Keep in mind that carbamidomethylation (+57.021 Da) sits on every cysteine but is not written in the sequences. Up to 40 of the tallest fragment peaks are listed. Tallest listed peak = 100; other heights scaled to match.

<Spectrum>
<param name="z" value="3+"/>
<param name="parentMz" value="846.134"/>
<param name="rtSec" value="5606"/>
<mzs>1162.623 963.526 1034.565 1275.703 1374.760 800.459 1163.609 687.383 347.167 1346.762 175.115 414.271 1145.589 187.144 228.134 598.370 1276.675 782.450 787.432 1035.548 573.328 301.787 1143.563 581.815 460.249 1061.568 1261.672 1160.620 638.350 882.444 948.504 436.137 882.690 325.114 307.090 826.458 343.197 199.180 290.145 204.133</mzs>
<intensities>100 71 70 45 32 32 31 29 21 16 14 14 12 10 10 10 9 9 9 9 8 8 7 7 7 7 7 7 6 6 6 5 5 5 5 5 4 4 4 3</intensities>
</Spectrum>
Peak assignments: y2 +DR = 290.145; y3 +G = 347.167; y4 +I = 460.249; y5 +L = 573.328; y6 +N = 687.383; y7 +L = 800.459; y8 +Y = 963.526; y9 +A = 1034.565; y11 +VQ = 1261.672; b3 +TLQ = 343.197; b5 +VR = 598.370; b7 +PS = 782.450; b11 = 1162.623; b11++ = 581.815; b12 +L = 1275.703; b12++ = 638.350; b13 +V = 1374.760; b15++ +QA = 787.432; b11-NH3 = 1145.589; a2 = 187.144; int QV = 228.134
Peptide call: TLQVRPSPPEGLVQAYLNLIGDR
Confidence: 99%
Calculated mass: 2535.3809 Da
Protein match: Vps53 N-terminal domain-containing protein (SMACR_00408, A0A8S8ZRI7)
Residues: 674-696
Protein's organism: Sordaria macrospora

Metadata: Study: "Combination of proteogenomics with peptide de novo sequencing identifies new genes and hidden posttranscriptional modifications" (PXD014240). Organism: Sordaria macrospora. Sample conditions: strain: R19027 (wild type); genotype: wild type; genome: PRJNA391581; material: mycelium; time: 7 days; medium: BMM liquid medium; method: trypsin digestion, pH 8. For digestion, trypsin was used.